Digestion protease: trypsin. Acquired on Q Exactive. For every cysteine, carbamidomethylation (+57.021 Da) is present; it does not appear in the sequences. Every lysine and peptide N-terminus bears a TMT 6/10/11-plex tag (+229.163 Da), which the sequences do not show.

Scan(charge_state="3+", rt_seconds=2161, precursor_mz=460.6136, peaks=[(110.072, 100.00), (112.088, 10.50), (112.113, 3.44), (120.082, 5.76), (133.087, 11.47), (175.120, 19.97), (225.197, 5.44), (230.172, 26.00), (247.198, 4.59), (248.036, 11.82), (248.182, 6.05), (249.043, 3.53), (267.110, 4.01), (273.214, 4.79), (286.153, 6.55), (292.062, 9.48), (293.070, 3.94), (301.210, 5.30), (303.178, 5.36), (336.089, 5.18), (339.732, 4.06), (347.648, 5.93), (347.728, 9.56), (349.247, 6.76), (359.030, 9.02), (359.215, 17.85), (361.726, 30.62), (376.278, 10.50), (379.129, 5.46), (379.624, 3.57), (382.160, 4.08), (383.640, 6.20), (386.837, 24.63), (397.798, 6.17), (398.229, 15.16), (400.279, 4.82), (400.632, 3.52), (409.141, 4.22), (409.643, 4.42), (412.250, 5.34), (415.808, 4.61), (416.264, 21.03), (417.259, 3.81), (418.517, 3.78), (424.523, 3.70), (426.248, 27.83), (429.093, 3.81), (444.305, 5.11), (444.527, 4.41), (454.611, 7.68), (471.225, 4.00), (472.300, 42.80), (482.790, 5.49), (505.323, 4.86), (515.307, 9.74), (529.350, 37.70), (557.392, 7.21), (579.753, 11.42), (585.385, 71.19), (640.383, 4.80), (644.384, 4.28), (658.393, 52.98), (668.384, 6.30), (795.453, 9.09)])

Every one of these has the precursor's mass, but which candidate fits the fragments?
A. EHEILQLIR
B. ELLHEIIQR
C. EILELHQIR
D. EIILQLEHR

Final answer: B, ELLHEIIQR. b and y ion matches: 4 for A, 13 for B, 8 for C and 6 for D.

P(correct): 99%
Annotated peaks: 175.120 -> y1 +R | 303.178 -> y2 +Q | 416.264 -> y3 +I | 529.350 -> y4 +I | 658.393 -> y5 +E | 795.453 -> y6 +H | 398.229 -> y6++ | 359.215 -> b1 +E | 472.300 -> b2 +L | 585.385 -> b3 +L | 361.726 -> b4++ +H | 426.248 -> b5++ +E | 482.790 -> b6++ +I | 286.153 -> y2-NH3 | 640.383 -> y5-H2O | 444.305 -> a2 | 557.392 -> a3 | 454.611 -> precursor-H2O+++ | 267.110 -> HE internal | 110.072 -> immonium H | 112.088 -> immonium R-NH3 | 230.172 -> whole tag